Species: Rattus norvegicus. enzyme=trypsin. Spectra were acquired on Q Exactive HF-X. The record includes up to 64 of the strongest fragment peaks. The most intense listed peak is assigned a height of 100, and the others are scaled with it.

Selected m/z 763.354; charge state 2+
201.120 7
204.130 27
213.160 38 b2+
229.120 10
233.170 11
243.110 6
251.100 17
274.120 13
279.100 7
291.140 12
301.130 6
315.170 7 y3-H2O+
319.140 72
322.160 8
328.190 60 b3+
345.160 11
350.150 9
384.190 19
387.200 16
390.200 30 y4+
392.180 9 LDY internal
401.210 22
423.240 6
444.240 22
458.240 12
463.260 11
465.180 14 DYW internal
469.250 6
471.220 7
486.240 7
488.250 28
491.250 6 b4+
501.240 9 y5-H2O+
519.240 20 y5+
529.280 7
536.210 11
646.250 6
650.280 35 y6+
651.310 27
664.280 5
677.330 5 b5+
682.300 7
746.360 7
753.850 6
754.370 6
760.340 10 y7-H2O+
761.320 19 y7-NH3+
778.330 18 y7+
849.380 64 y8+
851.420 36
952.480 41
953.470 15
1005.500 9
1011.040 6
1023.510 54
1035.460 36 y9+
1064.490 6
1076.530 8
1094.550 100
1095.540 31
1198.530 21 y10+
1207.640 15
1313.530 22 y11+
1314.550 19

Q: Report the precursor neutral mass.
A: Evaluating 2 × (m/z − 1.00728) gives 1524.693 Da.

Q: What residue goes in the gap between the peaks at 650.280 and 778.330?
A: The two peaks differ by 128.050; this matches glutamine (Q), residue mass 128.059.

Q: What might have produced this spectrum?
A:
- VLDYWAQMEGEGK (99%)

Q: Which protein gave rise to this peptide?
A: medium-chain acyl-CoA ligase (Acsm1, A0A0G2K125), residues 135 to 147 (other genes whose proteins hold it: 1).